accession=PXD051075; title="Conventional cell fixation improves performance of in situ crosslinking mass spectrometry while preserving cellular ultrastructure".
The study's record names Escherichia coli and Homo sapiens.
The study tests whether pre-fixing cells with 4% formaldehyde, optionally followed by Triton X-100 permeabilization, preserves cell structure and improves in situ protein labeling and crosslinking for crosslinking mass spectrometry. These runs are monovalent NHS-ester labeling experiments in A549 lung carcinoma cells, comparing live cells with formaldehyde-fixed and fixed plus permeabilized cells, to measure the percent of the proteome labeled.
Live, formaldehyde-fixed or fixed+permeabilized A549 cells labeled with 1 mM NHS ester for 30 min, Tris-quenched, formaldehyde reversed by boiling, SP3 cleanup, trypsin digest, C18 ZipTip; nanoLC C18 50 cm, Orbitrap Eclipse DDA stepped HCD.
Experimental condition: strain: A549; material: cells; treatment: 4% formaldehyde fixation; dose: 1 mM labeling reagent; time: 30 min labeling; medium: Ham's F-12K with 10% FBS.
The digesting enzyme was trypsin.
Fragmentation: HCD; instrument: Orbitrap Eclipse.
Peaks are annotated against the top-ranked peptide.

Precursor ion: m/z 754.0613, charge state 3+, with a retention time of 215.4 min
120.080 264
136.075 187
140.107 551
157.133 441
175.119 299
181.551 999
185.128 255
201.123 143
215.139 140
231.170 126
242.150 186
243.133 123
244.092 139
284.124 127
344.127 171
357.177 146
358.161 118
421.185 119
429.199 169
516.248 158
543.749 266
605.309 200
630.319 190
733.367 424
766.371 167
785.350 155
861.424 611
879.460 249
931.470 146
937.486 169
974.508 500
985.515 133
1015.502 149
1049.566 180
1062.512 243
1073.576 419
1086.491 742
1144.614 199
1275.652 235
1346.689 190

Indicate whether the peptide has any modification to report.
Yes. Mods: propionylation on K17.

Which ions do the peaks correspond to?
175.119: y1 +R
421.185: y3 +MD
605.309: y4 +K[Propionyl]
733.367: y5 +Q
861.424: y6 +Q
974.508: y7 +I
1073.576: y8 +V
1144.614: y9 +A
1275.652: y10 +M
1346.689: y11 +A
185.128: b2 +AL
429.199: b4 +ED
985.515: b10
157.133: a2
201.123: internal-SI
215.139: internal-IT
242.150: internal-IQ
243.133: internal-LE
358.161: internal-LED

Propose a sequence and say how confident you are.
ALEDITASIAMAVIQQK[Propionyl]MDR (confidence 90%)

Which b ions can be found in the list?
b2, b4 and b10.

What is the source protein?
Gem-associated protein 4 (GEMIN4, P57678, Homo sapiens), residues 398 to 417.

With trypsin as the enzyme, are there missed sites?
It has none.